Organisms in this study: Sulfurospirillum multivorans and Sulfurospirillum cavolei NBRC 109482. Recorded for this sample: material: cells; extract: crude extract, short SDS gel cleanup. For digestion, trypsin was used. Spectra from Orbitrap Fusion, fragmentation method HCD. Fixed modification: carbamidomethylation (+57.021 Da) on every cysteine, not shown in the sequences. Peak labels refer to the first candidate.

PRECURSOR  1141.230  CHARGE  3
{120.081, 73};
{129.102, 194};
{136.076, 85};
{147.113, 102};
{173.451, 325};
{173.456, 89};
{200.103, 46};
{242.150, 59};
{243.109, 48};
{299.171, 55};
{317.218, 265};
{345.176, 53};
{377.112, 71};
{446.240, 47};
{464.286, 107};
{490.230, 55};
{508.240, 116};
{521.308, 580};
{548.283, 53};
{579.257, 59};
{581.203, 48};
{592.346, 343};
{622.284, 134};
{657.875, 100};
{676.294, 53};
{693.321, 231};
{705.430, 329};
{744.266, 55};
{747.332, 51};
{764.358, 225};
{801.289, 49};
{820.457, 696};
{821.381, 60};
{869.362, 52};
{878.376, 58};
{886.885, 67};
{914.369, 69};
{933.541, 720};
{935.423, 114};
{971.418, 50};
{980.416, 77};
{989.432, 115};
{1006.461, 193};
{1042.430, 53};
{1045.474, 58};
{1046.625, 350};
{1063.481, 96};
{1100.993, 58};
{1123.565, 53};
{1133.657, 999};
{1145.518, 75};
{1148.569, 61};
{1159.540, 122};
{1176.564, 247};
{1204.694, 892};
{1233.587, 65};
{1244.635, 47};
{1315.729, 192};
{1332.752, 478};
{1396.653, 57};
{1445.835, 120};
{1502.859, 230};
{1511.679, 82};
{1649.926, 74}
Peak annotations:
immonium F	120.08
y1-H2O	129.10
immonium Y	136.08
y1	147.11
int QA	200.10
int LQ	242.15
int AGN	243.11
int GLQ	299.17
y3	317.22
b3	345.18
int DGGM(+15.99)	377.11
int FGLQ	446.24
y4	464.29
b4-H2O	490.23
b4	508.24
y5	521.31
y6	592.35
b5	622.28
y13-H2O^2+	657.88
b6-NH3	676.29
b6	693.32
y7	705.43
b7-NH3	747.33
b7	764.36
y8	820.46
b8	821.38
b18-NH3^2+	878.38
b18^2+	886.89
y9	933.54
b9	935.42
b20-NH3^2+	980.42
b10-NH3	989.43
b10	1006.46
b21^2+	1045.47
y10	1046.63
b11	1063.48
b22-NH3^2+	1100.99
y22^2+	1123.57
y11	1133.66
a12	1148.57
b12-NH3	1159.54
b12	1176.56
y12	1204.69
b13	1233.59
y13-NH3	1315.73
y13	1332.75
b14	1396.65
y14	1445.84
y15	1502.86
b15	1511.68
y16	1649.93
Proposed sequence: TDKYNAAGNAGIGYDGGM(+15.99)FGLQASLIDLAGFGLK 0.99
Modified residues: oxidation on M18; Molecular formula: C152H233N39O49S; Intensity explained: 91%; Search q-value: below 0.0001; Observed mass: 3420.668 Da; Order taken from the database: T1-K3, G16-M18, G32-L33